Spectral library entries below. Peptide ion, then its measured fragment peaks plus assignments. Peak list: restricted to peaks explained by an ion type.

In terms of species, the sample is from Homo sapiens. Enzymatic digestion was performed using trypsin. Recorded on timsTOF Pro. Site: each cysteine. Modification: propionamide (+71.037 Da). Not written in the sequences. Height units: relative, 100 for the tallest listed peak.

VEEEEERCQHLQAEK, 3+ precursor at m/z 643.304
229.123/15 b2+|340.146/15 b3-H2O+|347.189/18 y3+|567.266/16 y13+++|588.339/25 y5+|592.309/24 y9++
637.629/17 prec-NH3+++|656.827/16 y10++|791.336/20 b12++|841.383/37 y13-H2O++|850.392/100 y13++|891.386/18 b14++
891.894/34 b14++ iso1|905.918/17 y14-H2O++|914.917/45 y14++|1185.495/22 b9-H2O+
Assignment confidence: firm

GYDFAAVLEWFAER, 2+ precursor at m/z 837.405
334.141/9 int(DFA)|336.120/35 b3+|375.202/9 y3+|405.180/7 int(DFAA)|455.192/6 a4+|463.201/7 int(EWF)
483.189/7 b4+|505.246/6 y4-NH3+|522.269/25 y4+|526.231/22 a5+|554.229/18 b5+|597.271/16 a6+
607.254/6 b6-H2O+|625.265/43 b6+|706.330/7 b7-H2O+|708.346/54 y5+|724.336/21 b7+|950.472/100 y7+
1049.545/42 y8+|1120.579/48 y9+|1191.615/33 y10+
Assignment confidence: firm

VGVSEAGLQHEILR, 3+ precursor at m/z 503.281
217.084/5 int(SE)|288.121/7 int(SEA)|288.203/10 y2+|334.196/5 y5++|389.715/8 y6-NH3++|401.286/11 y3+
483.282/27 y8++|510.290/5 y9-NH3++|518.802/67 y9++|530.331/47 y4+|574.317/17 y10-H2O++|574.809/7 y10-NH3++
583.322/14 y10++|617.832/6 y11-H2O++|618.319/8 y11-NH3++|626.839/67 y11++|650.363/14 y5-NH3+|667.390/100 y5+
676.372/15 y12++|704.881/30 y13++|777.435/5 y6-H2O+|778.421/19 y6-NH3+|795.448/80 y6+|908.532/26 y7+
948.532/6 y8-NH3+|965.551/69 y8+|1036.590/49 y9+|1165.638/8 y10+|1252.659/24 y11+
Assignment confidence: firm

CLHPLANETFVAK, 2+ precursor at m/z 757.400
317.220/13 y3+|397.202/19 a3+|407.190/21 b3-H2O+|425.198/100 b3+|464.283/10 y4+|475.234/5 b8++
516.756/5 b9-H2O++|525.758/13 b9++|565.335/12 y5+|590.291/8 b10-H2O++|604.830/33 y11-H2O++|613.833/40 y11++
614.333/45 y11++ iso1|626.313/14 int(PLANET)|635.334/11 b5+|706.368/9 b6+|791.386/5 y7-NH3+|808.419/7 y7+
820.419/6 b7+|879.453/11 y8+|949.451/7 b8+|992.544/12 y9+|1032.492/6 b9-H2O+|1050.508/8 b9+
1051.505/10 b9+ iso1|1089.591/78 y10+|1180.565/6 b10-NH3+|1197.575/20 b10+|1226.649/6 y11+|1227.648/7 y11+ iso1
1296.635/11 b11+|1297.642/13 b11+ iso1
Assignment confidence: firm

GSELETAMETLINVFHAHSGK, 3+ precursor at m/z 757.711
256.095/26 b3-H2O+|274.107/38 b3+|387.192/21 b4+|488.234/11 a5+|498.222/40 b5-H2O+|516.232/30 b5+
636.320/28 y6+|670.302/11 b7-H2O+|726.884/45 y13++|783.384/39 y7+|783.900/14 y14-NH3++|792.413/41 y14++
827.920/39 y15++|878.445/100 y16++|933.967/12 y17-H2O++|934.451/13 y17-NH3++|942.965/47 y17++|948.399/11 b9+
996.503/49 y9+|999.506/49 y18++|1109.598/11 y10+
Assignment confidence: firm

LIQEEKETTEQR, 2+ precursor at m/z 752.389
227.178/6 b2+|414.215/8 y3-H2O+|484.281/17 b4+|516.242/14 y4-NH3+|533.269/27 y4+|575.278/11 y9++
575.774/12 y9++ iso1|613.323/24 b5+|630.295/44 y10-H2O++|630.798/98 y10-NH3++|634.316/48 y5+|639.302/95 y10++
639.804/100 y10++ iso1|695.845/73 y11++|743.375/7 prec-H2O++|743.879/22 prec-NH3++|745.356/14 y6-H2O+|763.355/69 y6+
870.465/10 b7+|891.450/77 y7+|1002.483/9 y8-H2O+|1020.498/48 y8+|1149.538/45 y9+|1277.600/47 y10+
Assignment confidence: firm